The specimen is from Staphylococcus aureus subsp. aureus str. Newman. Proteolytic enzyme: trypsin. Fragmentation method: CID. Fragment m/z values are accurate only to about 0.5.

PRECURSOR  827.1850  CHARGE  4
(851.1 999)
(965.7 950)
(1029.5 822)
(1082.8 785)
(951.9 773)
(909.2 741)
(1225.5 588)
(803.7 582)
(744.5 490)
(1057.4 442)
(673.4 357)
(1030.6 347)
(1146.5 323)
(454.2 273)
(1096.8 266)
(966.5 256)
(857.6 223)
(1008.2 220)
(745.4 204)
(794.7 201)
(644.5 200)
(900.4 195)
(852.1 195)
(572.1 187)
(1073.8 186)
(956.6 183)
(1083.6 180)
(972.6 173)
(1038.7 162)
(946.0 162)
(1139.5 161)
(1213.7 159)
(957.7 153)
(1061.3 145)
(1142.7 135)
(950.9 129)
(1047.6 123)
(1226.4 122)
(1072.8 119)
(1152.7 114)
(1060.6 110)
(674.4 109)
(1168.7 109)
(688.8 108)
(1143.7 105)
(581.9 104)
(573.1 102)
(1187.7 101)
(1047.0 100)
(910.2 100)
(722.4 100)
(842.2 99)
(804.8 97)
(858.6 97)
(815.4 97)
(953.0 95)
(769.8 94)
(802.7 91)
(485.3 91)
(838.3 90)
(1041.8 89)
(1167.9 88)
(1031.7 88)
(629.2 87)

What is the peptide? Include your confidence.
K[Label:13C(6)15N(2)]GFIPVNDK[Label:13C(6)15N(2)]FETNVPNIYAIGDIATSHYR[Label:13C(6)15N(4)] 0.99

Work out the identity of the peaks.
| m/z | ion |
|---|---|
| 851.1 | y15^2 |
| 965.7 | b17^2 |
| 1029.5 | y9 |
| 1082.8 | b19^2 |
| 951.9 | y25^3 |
| 909.2 | b16^2 |
| 1225.5 | b22^2 |
| 803.7 | b14^2 |
| 744.5 | y6 |
| 1057.4 | y28^3 |
| 673.4 | y5 |
| 1030.6 | y9 13C |
| 1146.5 | y20^2 |
| 454.2 | b4 |
| 857.6 | y7 |
| 1008.2 | y18^2 |
| 745.4 | y6 13C |
| 572.1 | y10^2 or y4 |
| 972.6 | y8 |
| 1139.5 | b20^2 |
| 1213.7 | y11 |
| 1142.7 | y10 |
| 1072.8 | y19^2 |
| 674.4 | y5 13C |
| 1143.7 | y10 13C |
| 581.9 | b10^2 |
| 858.6 | y7 13C |
| 802.7 | y14^2 |
| 485.3 | y3 |
| 1167.9 | b21^2 |

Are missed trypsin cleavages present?
Count: 0.

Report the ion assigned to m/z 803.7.
m/z 803.7 = b14^2; the first 14 residues (KGFIPVNDKFETNV), charge 2+.